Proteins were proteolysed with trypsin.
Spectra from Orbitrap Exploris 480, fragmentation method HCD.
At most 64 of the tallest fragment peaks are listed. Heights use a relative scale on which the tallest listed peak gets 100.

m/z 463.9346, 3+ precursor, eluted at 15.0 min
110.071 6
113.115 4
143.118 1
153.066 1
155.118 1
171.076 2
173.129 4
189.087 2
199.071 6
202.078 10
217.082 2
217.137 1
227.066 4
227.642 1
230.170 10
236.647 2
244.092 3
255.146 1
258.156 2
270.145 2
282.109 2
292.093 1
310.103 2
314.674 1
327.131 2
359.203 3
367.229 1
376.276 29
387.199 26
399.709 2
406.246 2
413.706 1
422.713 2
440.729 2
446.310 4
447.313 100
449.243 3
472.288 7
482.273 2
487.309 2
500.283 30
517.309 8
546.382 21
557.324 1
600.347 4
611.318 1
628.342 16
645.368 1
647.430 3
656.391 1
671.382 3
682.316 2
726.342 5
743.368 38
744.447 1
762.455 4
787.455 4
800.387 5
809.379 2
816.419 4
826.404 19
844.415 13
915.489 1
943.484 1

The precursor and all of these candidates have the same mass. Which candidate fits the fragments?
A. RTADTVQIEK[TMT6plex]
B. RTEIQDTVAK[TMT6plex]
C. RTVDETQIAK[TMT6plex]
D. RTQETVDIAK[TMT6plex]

RTEIQDTVAK[TMT6plex], labeled B. Counting the matched b and y ions gives 2 for A, 14 for B, 4 for C and 4 for D.

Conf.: 0.99
Peaks accounted for:
376.276  y1 +K[TMT6plex]
447.313  y2 +A
546.382  y3 +V
647.430  y4 +T
762.455  y5 +D
258.156  b2 +RT
387.199  b3 +E
500.283  b4 +I
628.342  b5 +Q
314.674  b5^2
743.368  b6 +D
844.415  b7 +T
422.713  b7^2
943.484  b8 +V
744.447  y5-H2O
482.273  b4-H2O
611.318  b5-NH3
726.342  b6-NH3
826.404  b7-H2O
413.706  b7-H2O^2
359.203  a3
472.288  a4
600.347  a5
816.419  a7
915.489  a8
189.087  internal DT-CO
199.071  internal DT-H2O
217.082  internal DT
244.092  internal QD
230.170  intact tag